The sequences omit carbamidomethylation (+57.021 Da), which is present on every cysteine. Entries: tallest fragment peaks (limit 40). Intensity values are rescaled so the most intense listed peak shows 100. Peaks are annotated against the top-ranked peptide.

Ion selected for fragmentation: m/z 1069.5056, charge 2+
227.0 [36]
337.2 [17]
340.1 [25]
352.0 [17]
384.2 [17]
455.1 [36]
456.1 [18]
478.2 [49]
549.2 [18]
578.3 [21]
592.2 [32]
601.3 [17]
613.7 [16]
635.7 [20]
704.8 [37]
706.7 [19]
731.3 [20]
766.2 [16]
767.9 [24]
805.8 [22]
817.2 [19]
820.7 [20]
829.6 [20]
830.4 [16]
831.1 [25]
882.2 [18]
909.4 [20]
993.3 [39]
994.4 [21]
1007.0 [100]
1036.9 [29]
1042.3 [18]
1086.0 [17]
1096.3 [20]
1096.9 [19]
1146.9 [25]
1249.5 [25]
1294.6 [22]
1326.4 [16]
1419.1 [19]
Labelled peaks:
478.2,y4
592.2,y5 +N
993.3,y9
1294.6,y12-H2O
227.0,b2-NH3
994.4,y9 iso1
Interpretation: ENPELDQGYVSNSLNPFSK (low, 60%)
Neutral mass: 2136.997 Da

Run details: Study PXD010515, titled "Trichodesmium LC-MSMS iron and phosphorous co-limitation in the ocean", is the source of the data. Source organism: Trichodesmium erythraeum IMS101. Recorded for this sample: strain: IMS101. Enzyme used for proteolysis: trypsin. For these measurements the instrument was Orbitrap Fusion. Low-resolution MS/MS; allow 0.5 m/z on fragment masses.